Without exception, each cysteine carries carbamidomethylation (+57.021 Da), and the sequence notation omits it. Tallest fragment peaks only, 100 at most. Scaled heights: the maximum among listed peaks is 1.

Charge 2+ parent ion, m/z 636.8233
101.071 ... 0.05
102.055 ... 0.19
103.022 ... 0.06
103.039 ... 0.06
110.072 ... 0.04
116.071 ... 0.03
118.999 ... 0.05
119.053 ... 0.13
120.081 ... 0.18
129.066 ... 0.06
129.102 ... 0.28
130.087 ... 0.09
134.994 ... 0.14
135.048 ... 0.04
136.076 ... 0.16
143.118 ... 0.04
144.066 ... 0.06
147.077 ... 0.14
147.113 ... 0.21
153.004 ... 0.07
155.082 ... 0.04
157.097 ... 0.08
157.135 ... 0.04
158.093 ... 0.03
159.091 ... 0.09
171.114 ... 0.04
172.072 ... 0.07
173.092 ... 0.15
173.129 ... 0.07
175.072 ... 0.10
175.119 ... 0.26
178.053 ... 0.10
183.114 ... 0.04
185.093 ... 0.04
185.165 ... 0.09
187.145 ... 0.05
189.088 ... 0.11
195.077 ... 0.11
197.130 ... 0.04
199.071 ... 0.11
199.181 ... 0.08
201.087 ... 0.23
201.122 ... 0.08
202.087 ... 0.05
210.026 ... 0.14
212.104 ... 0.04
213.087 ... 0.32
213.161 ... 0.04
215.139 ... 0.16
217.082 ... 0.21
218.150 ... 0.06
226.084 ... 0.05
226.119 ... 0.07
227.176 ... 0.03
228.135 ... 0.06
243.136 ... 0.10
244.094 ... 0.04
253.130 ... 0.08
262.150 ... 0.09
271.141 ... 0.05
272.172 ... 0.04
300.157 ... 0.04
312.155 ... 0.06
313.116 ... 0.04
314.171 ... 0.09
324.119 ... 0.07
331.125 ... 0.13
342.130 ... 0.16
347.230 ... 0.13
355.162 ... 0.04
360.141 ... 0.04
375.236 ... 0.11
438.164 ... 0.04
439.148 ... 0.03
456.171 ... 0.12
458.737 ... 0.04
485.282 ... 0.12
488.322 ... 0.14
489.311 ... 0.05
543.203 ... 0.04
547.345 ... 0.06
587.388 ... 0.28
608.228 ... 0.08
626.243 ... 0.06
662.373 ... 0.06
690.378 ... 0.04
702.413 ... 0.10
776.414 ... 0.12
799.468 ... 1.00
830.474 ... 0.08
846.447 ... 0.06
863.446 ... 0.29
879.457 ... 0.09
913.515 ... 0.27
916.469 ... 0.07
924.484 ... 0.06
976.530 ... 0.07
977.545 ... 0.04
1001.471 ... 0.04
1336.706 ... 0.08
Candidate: [+42.0106]-TSENPDVLLSR, secure, 99%
Mods: acetylation on the N-terminus
Elemental formula: C53H89N15O21
Calculated monoisotopic mass: 1271.6357 Da
Error: -2.9 ppm
Intensity explained: 34%
Bond coverage: 9 of 10
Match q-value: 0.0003
From protein: Exosome complex exonuclease RRP6 (RRP6, Q12149)
Annotated peaks: [(175.12, "y(1)"), (262.15, "y(2)"), (375.24, "y(3)"), (488.32, "y(4)"), (587.39, "y(5)"), (702.41, "y(6)"), (799.47, "y(7)"), (913.52, "y(8)"), (144.07, "b(1)"), (360.14, "b(3)"), (158.09, "y(1)-NH3"), (213.09, "b(2)-H2O"), (342.13, "b(3)-H2O"), (456.17, "b(4)-H2O"), (116.07, "a(1)"), (312.16, "internal PDV"), (313.12, "internal SEN-H2O"), (331.13, "internal SEN"), (102.06, "imm(E)")]

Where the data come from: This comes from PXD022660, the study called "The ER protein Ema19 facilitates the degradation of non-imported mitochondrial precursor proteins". Organisms in this study: Chlamydomonas reinhardtii and Saccharomyces cerevisiae. Sample details: material: cell lysate; medium: full medium with 2% glucose; extract: GFP-Trap co-immunoprecipitation, on-bead tryptic digest. Digested with trypsin. For these measurements the instrument was Q Exactive HF. Note that fragments of known charge are reported as if singly charged.